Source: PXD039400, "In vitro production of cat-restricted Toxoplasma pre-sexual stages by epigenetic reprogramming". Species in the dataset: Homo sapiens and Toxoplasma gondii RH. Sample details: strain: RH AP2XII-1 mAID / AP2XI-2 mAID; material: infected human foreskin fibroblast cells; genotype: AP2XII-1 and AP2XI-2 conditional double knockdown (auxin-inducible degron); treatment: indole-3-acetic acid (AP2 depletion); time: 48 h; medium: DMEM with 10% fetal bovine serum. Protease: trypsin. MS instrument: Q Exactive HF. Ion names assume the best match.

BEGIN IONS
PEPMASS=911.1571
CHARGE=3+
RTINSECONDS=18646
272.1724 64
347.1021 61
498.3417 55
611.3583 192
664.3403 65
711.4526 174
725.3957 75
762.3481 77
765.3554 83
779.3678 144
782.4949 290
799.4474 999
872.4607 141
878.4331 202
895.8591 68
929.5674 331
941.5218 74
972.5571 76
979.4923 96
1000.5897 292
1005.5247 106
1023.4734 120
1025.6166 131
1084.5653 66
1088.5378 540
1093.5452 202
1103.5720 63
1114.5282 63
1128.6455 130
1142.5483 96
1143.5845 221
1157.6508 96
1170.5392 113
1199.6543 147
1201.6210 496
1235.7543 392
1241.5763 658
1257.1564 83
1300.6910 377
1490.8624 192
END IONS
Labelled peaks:
272.17	y2
799.45	y7
1025.62	y9
1235.75	y11
1490.86	y14
1023.47	b10
1170.54	b11
1241.58	b12
1142.55	a11
Matches:
1. AHDSPVTSLDFAPASPLLLPPFVSPR, probability 90%
Modified residues: none
Elemental formula: C127H195N31O36
Calculated monoisotopic mass: 2730.4381 Da
Precursor mass error: +4.2 ppm
Explained intensity: 35%
Species: Toxoplasma gondii
Measured neutral mass: 2730.449 Da
Order taken from the database: A1-D10, P13-S15, P16-L17, P20-S24, P25-R26